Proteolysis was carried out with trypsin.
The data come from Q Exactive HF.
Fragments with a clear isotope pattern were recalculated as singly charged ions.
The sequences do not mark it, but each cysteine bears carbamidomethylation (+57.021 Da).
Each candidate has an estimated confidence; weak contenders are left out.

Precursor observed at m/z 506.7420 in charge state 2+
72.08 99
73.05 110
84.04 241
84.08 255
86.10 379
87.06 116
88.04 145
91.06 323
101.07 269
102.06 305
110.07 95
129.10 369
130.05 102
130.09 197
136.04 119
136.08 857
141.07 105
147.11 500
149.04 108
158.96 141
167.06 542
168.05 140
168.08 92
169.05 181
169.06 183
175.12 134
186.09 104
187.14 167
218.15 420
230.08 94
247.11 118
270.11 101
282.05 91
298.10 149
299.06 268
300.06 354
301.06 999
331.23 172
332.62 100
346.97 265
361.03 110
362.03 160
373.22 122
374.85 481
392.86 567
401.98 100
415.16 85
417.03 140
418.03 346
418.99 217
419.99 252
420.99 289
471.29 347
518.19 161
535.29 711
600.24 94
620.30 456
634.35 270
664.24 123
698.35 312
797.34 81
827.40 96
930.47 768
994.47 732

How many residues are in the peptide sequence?
Peptide length = 9 residues.

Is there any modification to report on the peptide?
Yes, list oxidation on M6.

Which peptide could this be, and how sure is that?
QGEYGM[Oxidation]IAK
Conf.: almost certain, 99%

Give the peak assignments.
ion	m/z
E-H2O immonium	84.04
K-NH3 immonium	84.08
L/I immonium	86.10
a1	101.07
E immonium	102.06
y1-H2O	129.10
y1-NH3	130.09
Y immonium	136.08
y1	147.11
b2-H2O	168.08
b2-NH3	169.06
b2	186.09
y2	218.15
b3-NH3	298.10
y3	331.23
y5-CH4SO	471.29
b5-NH3	518.19
y5	535.29
y6-CH4SO	634.35
b6-H2O	664.24
y6	698.35
y7	827.40

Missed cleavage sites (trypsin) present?
Zero missed sites.

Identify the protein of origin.
Uncharacterized protein (NVIE_024920, A0A060HJN1), residues 146 to 154.

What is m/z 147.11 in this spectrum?
Ion: y1. m/z: 147.11. Corresponds to the last residue (K), charge 1+.

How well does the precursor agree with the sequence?
Taking 506.7420 as the calculated m/z, the error equals -0.1 ppm.